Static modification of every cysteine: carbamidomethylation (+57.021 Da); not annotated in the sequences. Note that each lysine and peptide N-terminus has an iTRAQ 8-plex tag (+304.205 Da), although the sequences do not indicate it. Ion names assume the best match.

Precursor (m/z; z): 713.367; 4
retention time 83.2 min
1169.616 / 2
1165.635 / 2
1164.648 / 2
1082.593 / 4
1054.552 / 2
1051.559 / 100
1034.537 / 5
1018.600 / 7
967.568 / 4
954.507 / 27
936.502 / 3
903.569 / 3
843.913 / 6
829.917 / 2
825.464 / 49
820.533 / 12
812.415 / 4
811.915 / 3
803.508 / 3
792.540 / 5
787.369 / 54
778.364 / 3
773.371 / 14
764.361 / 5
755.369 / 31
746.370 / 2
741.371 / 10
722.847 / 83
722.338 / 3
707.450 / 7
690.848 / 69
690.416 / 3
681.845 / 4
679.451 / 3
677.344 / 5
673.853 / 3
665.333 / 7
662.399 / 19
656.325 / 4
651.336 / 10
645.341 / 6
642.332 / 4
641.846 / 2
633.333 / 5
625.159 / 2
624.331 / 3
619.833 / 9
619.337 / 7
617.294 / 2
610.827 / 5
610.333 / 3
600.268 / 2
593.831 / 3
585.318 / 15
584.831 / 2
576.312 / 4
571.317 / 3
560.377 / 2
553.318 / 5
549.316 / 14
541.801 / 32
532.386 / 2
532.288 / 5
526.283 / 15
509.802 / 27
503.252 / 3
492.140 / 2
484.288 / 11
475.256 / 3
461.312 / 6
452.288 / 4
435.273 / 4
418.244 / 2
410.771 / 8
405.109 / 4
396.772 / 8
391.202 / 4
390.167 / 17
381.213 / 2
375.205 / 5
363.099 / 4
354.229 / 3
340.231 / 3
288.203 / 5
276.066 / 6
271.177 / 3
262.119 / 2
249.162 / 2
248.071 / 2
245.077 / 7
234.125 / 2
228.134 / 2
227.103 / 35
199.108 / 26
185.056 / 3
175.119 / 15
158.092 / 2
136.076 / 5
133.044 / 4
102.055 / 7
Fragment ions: y1 +R (175.12) | y2 +I (288.20) | y3 +F (435.27) | y4 +N (549.32) | y5 +L (662.40) | y6 +Y (825.46) | y7 +E (954.51) | y8 +P (1051.56) | y8++ (526.28) | y9 +I (1164.65) | b1 +R (461.31) | b2 +V (560.38) | b3 +F (707.45) | b3++ (354.23) | b4 +I (820.53) | b4++ (410.77) | b5 +M(+15.99) (967.57) | b5++ (484.29) | b6 +D (1082.59) | b6++ (541.80) | b7 +S (1169.62) | b7++ (585.32) | b8++ +C (665.33) | b9++ +D (722.85) | b10++ +E (787.37) | b11++ +L (843.91) | y1-NH3 (158.09) | y2-NH3 (271.18) | y3-NH3 (418.24) | y4-NH3 (532.29) | y7-H2O (936.50) | y8-NH3 (1034.54) | b3-NH3 (690.42) | b4-NH3 (803.51) | b5-CH4SO (903.57) | b6-CH4SO (1018.60) | b7-H2O++ (576.31) | b8-H2O++ (656.33) | b10-H2O++ (778.36) | a2 (532.39) | a3 (679.45) | a4 (792.54) | PE-CO internal (199.11) | PE internal (227.10) | LN internal (228.13) | NF-CO internal (234.13) | DE internal (245.08) | SC internal (248.07) | NF internal (262.12) | CD internal (276.07) | DSC internal (363.10) | LNF internal (375.21) | PEY internal (390.17) | YLN internal (391.20) | CDE internal (405.11) | SCDE internal (492.14) | IPEY internal (503.25) | PEYLN internal (617.29) | PEYLNF internal (764.36) | Imm-E (102.06) | Imm-C(cam) (133.04) | Imm-Y (136.08) | y9 isotope (1165.64)
Candidate: RVFIM(+15.99)DSCDELIPEYLNFIR - confident, 99%
Mods: oxidation on M5
Formula: C121[13C]7H200N31[15N]O37S2
Explained intensity: 72%
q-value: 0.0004
Source protein: Heat shock protein HSP 90-beta (Hsp90ab1, P34058)
Position in protein: 359-378
Neutral mass: 2849.439 Da

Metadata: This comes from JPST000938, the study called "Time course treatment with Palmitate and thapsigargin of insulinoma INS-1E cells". The sample material stems from Rattus rattus. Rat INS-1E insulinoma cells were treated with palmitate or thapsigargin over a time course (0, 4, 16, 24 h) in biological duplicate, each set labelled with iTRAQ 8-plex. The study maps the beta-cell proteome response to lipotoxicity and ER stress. Digestion was done with trypsin. The spectra come from LTQ Orbitrap Velos, and fragmentation was by HCD.